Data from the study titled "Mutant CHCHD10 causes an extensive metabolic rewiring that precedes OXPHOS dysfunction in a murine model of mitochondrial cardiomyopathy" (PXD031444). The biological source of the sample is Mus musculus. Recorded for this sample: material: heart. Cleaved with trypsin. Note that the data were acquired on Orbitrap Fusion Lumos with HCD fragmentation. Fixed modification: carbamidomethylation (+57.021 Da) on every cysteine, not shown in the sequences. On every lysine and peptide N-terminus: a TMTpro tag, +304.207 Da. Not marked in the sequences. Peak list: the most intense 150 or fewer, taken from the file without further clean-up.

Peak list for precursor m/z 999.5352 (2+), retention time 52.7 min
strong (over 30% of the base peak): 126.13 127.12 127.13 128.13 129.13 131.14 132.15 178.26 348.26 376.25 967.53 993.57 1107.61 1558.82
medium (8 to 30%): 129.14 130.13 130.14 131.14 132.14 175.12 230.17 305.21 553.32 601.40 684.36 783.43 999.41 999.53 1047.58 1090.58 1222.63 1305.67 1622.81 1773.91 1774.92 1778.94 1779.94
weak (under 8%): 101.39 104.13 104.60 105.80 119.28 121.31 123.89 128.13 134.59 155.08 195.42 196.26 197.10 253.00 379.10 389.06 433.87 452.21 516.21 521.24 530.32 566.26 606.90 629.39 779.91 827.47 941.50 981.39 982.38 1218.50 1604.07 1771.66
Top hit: APGVM[Oxidation]DNPLVMHQLR
Assignment confidence: 99%
Formula: C80[13C]7H145N23[15N]2O24S2 | Error: +2.4 ppm | Explained intensity: 76% | Backbone bonds with an ion: 10 of 14 | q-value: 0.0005 | Protein: Myosin-6 (Myh6, Q02566) | Measured neutral mass: 1997.056 Da | Residues the ladder does not order: P2-G3, P8-L9, H12-L14
Matched peaks: 126.13 tag reporter | 127.12 tag reporter | 127.13 tag reporter | 128.13 tag reporter | 128.13 tag reporter | 129.13 tag reporter | 129.14 tag reporter | 130.13 tag reporter | 130.14 tag reporter | 131.14 tag reporter | 131.14 tag reporter | 132.14 tag reporter | 132.15 tag reporter | 155.08 int. PG | 175.12 y1 | 305.21 cleaved tag | 348.26 a1 | 376.25 b1 | 516.21 int. PGVM[Oxidation]D | 530.32 b3 | 553.32 y4 | 601.40 a4 | 629.39 b4 | 684.36 y5 | 783.43 y6 | 941.50 b7-CH4SO | 967.53 precursor-CH4SO++ | 993.57 y8 | 999.53 precursor++ | 1090.58 y9-NH3 | 1107.61 y9 | 1222.63 y10 | 1305.67 y11-CH4SO | 1558.82 y14-CH4SO | 1622.81 y14